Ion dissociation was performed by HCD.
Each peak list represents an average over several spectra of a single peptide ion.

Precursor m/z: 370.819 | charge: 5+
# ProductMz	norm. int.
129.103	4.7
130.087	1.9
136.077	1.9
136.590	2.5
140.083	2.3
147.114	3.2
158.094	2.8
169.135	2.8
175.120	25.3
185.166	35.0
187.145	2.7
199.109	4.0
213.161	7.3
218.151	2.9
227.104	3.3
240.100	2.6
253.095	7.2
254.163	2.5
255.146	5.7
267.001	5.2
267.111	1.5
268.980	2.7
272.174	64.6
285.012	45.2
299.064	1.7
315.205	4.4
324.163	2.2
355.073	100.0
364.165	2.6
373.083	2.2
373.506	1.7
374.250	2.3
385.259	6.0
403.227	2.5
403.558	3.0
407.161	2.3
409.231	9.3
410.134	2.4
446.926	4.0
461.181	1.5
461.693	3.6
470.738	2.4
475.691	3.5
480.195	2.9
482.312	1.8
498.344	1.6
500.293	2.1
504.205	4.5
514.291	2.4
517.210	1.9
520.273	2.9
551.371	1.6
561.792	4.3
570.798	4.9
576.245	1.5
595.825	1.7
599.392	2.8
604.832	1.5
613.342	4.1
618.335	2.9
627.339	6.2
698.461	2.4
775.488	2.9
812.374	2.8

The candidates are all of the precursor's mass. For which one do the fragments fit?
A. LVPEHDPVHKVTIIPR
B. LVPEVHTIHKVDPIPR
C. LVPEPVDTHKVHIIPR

Option: A; peptide: LVPEHDPVHKVTIIPR. Matched b and y ions by option: 10 for A, 7 for B and 7 for C.

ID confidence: confident, 99%
Matched peaks: y2^2 136.59; y1-NH3 158.09; y1 175.12; a2 185.17; b2 213.16; y2-H2O 254.16; y2-NH3 255.15; y2 272.17; int(PEH) 364.17; y3 385.26; y8^2 482.31; y4 498.34; y13^3 514.29; int(PEHDP) 576.25; y5 599.39; y6 698.46